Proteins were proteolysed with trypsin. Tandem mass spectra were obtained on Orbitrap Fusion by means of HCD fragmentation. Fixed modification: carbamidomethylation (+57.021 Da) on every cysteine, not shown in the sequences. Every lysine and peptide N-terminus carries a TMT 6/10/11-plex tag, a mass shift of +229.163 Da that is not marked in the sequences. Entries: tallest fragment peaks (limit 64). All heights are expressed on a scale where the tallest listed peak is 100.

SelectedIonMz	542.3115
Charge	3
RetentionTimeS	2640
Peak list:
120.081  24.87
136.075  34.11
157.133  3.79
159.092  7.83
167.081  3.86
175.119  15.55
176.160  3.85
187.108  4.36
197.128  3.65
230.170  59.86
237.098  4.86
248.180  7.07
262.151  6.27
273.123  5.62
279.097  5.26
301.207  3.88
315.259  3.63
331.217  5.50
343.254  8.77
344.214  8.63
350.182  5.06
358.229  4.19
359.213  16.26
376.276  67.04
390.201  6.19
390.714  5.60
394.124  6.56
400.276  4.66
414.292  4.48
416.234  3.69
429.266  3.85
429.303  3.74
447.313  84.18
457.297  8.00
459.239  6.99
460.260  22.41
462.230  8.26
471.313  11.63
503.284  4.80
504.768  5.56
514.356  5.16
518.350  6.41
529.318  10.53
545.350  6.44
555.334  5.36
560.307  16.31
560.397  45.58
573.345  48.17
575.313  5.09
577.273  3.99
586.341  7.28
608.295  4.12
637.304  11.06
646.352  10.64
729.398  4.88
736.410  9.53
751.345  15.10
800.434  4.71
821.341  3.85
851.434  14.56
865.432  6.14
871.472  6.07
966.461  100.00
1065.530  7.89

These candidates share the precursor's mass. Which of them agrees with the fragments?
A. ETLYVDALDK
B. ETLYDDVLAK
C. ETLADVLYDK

Option B. Ion matches (b and y): 5 for A, 10 for B and 4 for C.

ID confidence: 99%
Peak labels: y1 +K (376.276), y2 +A (447.313), y3 +L (560.397), b1 +E (359.213), b2 +T (460.260), b3 +L (573.345), b4 +Y (736.410), b5 +D (851.434), b6 +D (966.461), b7 +V (1065.530), y2-H2O (429.303), b3-H2O (555.334), a1 (331.217), a3 (545.350), int. YD (279.097), int. YDD (394.124), immonium Y (136.075), cleaved tag (230.170)